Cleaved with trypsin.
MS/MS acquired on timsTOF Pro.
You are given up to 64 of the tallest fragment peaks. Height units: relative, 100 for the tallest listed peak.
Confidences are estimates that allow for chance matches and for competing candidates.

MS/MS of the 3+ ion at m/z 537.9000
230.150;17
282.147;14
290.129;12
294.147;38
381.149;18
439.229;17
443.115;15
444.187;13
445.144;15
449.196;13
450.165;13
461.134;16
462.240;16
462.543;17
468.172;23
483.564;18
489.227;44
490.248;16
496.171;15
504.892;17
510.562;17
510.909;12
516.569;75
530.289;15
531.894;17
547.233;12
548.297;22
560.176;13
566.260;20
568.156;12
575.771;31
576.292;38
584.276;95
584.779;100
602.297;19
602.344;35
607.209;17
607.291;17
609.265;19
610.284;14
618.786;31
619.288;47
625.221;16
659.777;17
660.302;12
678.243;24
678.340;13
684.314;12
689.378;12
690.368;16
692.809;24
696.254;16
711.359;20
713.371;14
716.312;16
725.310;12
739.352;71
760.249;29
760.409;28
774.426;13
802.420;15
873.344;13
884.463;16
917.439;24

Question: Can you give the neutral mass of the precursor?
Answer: 1610.678 Da. Working: subtract the proton mass 1.00728 from the m/z, then multiply by 3.

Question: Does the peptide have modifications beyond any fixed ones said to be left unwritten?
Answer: Yes, specifically trioxidation on C11 and oxidation on M12.

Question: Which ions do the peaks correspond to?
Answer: [(294.147, "y(2) +M[Oxidation]K"), (445.144, "y(3) +C[Trioxidation]"), (560.176, "y(4) +D"), (760.249, "y(6) +AE"), (873.344, "y(7) +L"), (602.297, "b(5)"), (739.352, "b(6) +H"), (462.240, "b(8)++ +LA"), (584.276, "b(10)++ +ED"), (659.777, "b(11)++ +C[Trioxidation]"), (230.150, "y(2)-CH4SO"), (496.171, "y(4)-CH4SO"), (696.254, "y(6)-CH4SO"), (716.312, "y(12)-NH3++"), (711.359, "a(6)"), (516.569, "precursor-CH4SO+++"), (531.894, "precursor-H2O+++"), (439.229, "internal-STHL"), (584.779, "b(10)++ 13C")]

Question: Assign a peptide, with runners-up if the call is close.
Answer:
1. YSTHLHLAEDC[Trioxidation]M[Oxidation]K | 85%

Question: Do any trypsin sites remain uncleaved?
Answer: No, none.